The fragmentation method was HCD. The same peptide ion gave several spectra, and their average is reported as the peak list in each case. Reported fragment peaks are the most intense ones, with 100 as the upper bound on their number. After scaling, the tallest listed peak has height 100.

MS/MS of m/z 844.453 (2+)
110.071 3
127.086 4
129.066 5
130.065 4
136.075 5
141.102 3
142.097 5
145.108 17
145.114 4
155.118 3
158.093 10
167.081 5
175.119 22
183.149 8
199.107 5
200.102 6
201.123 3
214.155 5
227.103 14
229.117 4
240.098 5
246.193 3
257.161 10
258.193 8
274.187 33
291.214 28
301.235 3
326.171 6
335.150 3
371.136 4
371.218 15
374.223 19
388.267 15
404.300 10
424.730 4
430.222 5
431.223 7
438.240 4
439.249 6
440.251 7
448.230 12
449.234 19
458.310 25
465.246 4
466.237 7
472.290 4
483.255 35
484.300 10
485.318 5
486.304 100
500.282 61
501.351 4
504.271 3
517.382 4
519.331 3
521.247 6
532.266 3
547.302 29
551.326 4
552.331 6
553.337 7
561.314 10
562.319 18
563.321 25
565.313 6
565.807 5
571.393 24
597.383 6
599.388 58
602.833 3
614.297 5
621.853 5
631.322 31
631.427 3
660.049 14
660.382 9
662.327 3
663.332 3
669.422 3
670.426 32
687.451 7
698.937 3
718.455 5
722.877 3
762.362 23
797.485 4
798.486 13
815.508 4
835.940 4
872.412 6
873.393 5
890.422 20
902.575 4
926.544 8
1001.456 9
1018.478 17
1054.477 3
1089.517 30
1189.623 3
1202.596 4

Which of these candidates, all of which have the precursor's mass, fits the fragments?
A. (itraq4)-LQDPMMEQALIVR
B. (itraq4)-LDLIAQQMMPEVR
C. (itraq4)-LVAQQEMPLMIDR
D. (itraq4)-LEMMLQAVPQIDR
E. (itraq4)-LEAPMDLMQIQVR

The answer is (itraq4)-LDLIAQQMMPEVR, option B.

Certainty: 99%
Identified fragments: cleaved tag = 145.108, y1-NH3 = 158.093, y1 = 175.119, internal PE-CO = 199.107, internal AQ = 200.102, internal DL-CO = 201.123, internal PE = 227.103, internal DL = 229.117, y2-NH3 = 257.161, b1 = 258.193, y2 = 274.187, internal PEV = 326.171, a3 = 458.310, y4-NH3 = 483.255, b3 = 486.304, y4 = 500.282, a4 = 571.393, b4 = 599.388, y5-NH3 = 614.297, y5 = 631.322, b5 = 670.426, y6 = 762.362, b6 = 798.486, precursor-NH3^2+ = 835.940, y7-H2O = 872.412, y7-NH3 = 873.393, y7 = 890.422, b7 = 926.544, y8-NH3 = 1001.456, y8 = 1018.478, y9 = 1089.517, y10 = 1202.596